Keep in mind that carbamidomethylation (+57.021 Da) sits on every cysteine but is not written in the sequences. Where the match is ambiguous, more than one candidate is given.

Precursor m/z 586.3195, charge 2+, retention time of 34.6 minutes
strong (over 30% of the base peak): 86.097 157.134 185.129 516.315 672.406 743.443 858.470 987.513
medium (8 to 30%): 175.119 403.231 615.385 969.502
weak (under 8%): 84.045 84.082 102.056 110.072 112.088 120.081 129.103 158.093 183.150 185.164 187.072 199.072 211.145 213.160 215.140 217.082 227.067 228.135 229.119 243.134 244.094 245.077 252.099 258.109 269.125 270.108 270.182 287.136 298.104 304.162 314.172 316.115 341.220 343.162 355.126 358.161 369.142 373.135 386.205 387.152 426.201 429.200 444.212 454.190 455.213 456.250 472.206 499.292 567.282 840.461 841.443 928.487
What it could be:
1. ALEDAGVIVER | 99%
Monoisotopic mass: 1170.6245 Da
Matched intensity: 92%
Cleavages seen: 9 of 10
Source protein: Succinate--CoA ligase [ADP-forming] subunit alpha, mitochondrial (FUG_LOCUS511839, A0A4U9EPK1)
Protein positions: 300-310
Species: Gibberella zeae
Residues the ladder does not order: A1-L2
Fragment ions:
imm. E-H2O	84.045
imm. L/I	86.097
imm. E	102.056
imm. R-NH3	112.088
a2	157.134
y1-NH3	158.093
y1	175.119
b2	185.129
VI-CO internal	185.164
DA internal	187.072
VI internal	213.160
LE-CO internal	215.140
ED-CO internal	217.082
ED-H2O internal	227.067
AGV internal	228.135
VE internal	229.119
LE internal	243.134
DAG internal	244.094
ED internal	245.077
GVI internal	270.182
y2-NH3	287.136
EDA-H2O internal	298.104
y2	304.162
b3	314.172
EDA internal	316.115
AGVI internal	341.220
DAGV internal	343.162
LED internal	358.161
EDAG internal	373.135
y3-NH3	386.205
y3	403.231
b4	429.200
y4-NH3	499.292
y4	516.315
y5	615.385
y6	672.406
y7	743.443
y8-H2O	840.461
y8-NH3	841.443
y8	858.470
y9-H2O	969.502
y9	987.513

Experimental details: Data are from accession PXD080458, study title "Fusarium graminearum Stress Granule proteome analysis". The material is from Fusarium graminearum. The sample: extract: stress granule-enriched fraction. Proteins were proteolysed with trypsin. Mass spectrometer used: Q Exactive.